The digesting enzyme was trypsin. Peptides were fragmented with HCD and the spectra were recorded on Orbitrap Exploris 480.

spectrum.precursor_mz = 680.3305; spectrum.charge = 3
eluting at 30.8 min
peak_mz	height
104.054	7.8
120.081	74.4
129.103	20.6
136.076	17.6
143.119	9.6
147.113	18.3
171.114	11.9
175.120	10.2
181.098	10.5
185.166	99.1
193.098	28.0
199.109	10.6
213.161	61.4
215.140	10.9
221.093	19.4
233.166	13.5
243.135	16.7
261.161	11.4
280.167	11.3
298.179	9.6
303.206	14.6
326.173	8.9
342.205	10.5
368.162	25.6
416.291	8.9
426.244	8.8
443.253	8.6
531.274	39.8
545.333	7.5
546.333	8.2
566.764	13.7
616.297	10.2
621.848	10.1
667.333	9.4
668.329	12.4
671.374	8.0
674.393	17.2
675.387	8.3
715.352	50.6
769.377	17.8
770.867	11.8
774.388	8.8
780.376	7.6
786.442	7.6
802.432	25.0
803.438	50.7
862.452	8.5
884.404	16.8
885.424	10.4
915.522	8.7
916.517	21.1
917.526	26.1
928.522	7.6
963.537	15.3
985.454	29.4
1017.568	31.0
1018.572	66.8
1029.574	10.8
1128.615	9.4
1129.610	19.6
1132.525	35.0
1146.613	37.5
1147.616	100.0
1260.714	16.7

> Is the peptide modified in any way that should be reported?
No, none.

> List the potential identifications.
GYFLEPTVFTDTHPQMR
Posterior probability: 99%

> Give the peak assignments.
Imm-M: 104.054
Imm-F: 120.081
Imm-Y: 136.076
y1: 175.120
a2: 193.098
b2: 221.093
int(PTV-H2O): 280.167
int(PTV): 298.179
b3: 368.162
y4: 531.274
y9++: 566.764
y10++: 616.297
y5: 668.329
y12++: 715.352
y6: 769.377
y13-H2O++: 770.867
y7: 884.404
y8: 985.454
y9: 1132.525
Probably mixed in: VLETIEQELGVK (2+), giving y1 147.113, b2 213.161, b3 342.205, y4 416.291, b4 443.253, y5 545.333, y7 802.432, y8 915.522